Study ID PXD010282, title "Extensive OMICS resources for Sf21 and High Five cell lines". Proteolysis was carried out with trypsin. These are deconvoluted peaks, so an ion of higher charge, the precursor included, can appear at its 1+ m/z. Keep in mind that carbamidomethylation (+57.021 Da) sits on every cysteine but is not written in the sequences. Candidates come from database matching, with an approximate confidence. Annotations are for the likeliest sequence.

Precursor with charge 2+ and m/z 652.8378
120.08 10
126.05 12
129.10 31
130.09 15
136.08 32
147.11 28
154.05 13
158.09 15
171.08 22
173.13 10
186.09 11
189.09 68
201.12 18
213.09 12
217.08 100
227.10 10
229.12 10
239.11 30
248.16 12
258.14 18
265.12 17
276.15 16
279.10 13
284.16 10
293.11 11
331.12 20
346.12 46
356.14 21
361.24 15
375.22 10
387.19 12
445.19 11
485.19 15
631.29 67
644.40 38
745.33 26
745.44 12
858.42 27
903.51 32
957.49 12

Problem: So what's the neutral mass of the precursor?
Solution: 1303.661 Da, i.e. (m/z − 1.00728) × 2.

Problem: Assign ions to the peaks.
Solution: y1-H2O = 129.10 | y1-NH3 = 130.09 | y1 = 147.11 | a2 = 189.09 | b2 = 217.08 | y2 = 248.16 | internal PSV = 284.16 | b3 = 331.12 | y3 = 361.24 | internal TTPS = 387.19 | y6 = 644.40 | y7 = 745.44 | y9 = 903.51

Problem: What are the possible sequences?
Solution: TDNAGTTPSVLTK
Probability: 99%

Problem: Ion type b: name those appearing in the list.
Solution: b2 and b3.

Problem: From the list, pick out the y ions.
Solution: y1, y2, y3, y6, y7 and y9.